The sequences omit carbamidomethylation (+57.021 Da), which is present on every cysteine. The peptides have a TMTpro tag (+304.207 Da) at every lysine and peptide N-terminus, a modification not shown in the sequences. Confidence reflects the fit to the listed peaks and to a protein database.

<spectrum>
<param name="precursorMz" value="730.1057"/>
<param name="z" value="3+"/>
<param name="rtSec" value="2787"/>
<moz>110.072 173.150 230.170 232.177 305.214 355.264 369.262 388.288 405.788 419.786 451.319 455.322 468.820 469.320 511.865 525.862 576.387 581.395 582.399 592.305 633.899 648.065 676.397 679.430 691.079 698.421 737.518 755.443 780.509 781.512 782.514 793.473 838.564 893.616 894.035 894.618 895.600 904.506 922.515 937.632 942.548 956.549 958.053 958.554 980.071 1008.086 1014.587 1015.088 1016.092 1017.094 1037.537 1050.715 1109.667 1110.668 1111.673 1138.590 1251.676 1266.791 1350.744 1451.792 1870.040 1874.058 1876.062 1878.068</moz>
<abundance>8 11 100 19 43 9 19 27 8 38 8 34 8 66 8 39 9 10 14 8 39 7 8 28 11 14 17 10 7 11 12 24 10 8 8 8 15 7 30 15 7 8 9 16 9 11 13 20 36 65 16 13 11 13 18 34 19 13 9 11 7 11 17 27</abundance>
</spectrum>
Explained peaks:
  305.214 intact tag
  369.262 b(1)^2+
  419.786 b(2)^2+
  469.320 b(3)^2+
  525.862 b(4)^2+
  576.387 b(5)^2+
  633.899 b(6)^2+
  676.397 int(ENK)
  679.430 y(3)
  698.421 b(7)^2+
  737.518 b(1)
  755.443 b(8)^2+
  793.473 y(4)
  838.564 b(2)
  904.506 y(5)-H2O
  922.515 y(5)
  937.632 b(3)
  1037.537 y(6)
  1050.715 b(4)
  1138.590 y(7)
  1251.676 y(8)
  1266.791 b(6)
  1350.744 y(9)
  1451.792 y(10)
Ranking:
1) KTVITDENKEV (high, 99%)
Modified residues: only the fixed ones
Calculated monoisotopic mass: 2187.2932 Da
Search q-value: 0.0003
Order not fixed by the main ion series: K9-V11

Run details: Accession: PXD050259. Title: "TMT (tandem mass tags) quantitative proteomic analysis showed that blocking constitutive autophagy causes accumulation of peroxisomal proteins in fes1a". Species: Arabidopsis thaliana. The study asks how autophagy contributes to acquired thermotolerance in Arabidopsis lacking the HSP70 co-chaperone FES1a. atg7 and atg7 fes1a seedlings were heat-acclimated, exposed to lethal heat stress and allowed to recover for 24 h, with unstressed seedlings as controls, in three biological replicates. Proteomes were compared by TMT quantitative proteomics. For digestion, trypsin was used. Which instrument and fragmentation? Q Exactive HF and HCD.